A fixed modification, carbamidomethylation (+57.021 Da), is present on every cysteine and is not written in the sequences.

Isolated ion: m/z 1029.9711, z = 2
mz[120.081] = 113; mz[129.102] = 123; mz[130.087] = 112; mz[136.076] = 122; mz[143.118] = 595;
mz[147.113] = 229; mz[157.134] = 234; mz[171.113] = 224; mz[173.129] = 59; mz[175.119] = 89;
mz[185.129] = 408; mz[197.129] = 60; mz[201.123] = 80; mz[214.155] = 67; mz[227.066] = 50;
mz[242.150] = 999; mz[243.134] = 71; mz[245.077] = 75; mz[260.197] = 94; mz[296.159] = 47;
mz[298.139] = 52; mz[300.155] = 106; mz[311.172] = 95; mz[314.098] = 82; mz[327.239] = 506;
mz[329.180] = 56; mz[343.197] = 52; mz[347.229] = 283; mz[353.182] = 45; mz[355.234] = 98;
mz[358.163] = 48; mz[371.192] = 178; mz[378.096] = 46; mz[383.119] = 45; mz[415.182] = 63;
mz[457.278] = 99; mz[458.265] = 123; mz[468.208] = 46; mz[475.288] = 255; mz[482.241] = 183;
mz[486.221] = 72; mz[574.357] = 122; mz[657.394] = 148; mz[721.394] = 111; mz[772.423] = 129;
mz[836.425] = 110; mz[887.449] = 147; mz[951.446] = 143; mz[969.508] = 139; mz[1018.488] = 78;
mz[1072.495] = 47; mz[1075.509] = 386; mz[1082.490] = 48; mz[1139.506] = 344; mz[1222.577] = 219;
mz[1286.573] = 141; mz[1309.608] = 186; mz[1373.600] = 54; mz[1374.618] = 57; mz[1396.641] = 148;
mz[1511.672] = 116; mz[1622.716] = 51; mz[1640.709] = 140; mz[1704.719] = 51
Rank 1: LAGIEDSSFGMDDM[Oxidation]VQSLK
ID confidence: 0.99
Modified residues: oxidation on M14; Elemental formula: C86H139N21O33S2; Theoretical neutral mass: 2057.9286 Da; Error: -0.4 ppm; Measured neutral mass: 2057.928 Da; Order not fixed by the main ion series: L1-A2, E5-S7
Annotation:
ion	m/z
b3	242.150
internal-GI-CO	143.118
a4	327.239
b2	185.129
y10-CH4SO	1075.509
y10	1139.506
y3	347.229
y4	475.288
a2	157.134
y1	147.113
internal-GI	171.113
y11-CH4SO	1222.577
y12-CH4SO	1309.608
internal-AGIE	371.192
y6-CH4SO	657.394
y13-CH4SO	1396.641
y8-CH4SO	887.449
y8	951.446
y11	1286.573
y15-CH4SO	1640.709
y7-CH4SO	772.423
y1-H2O	129.102
y4-NH3	458.265
y5	574.357
y14-CH4SO	1511.672
immonium F	120.081
y1-NH3	130.087
y6	721.394
y7	836.425
internal-GIE	300.155
y4-H2O	457.278
b4	355.234
internal-QSL-H2O	311.172
y2	260.197
internal-SL	201.123
y9-CH4SO	1018.488
internal-ED	245.077
internal-IE	243.134
a3	214.155
internal-GIED	415.182
internal-SL-CO	173.129
internal-QSL	329.180
y12	1373.600
y15	1704.719
internal-ED-H2O	227.066
y9	1082.490
internal-IED	358.163
internal-DDM[Oxidation]	378.096

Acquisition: Organisms in this study: Spodoptera frugiperda and Trichoplusia ni. Digestion of the proteins employed trypsin. Charge deconvolution was applied to those fragments whose charge was readable.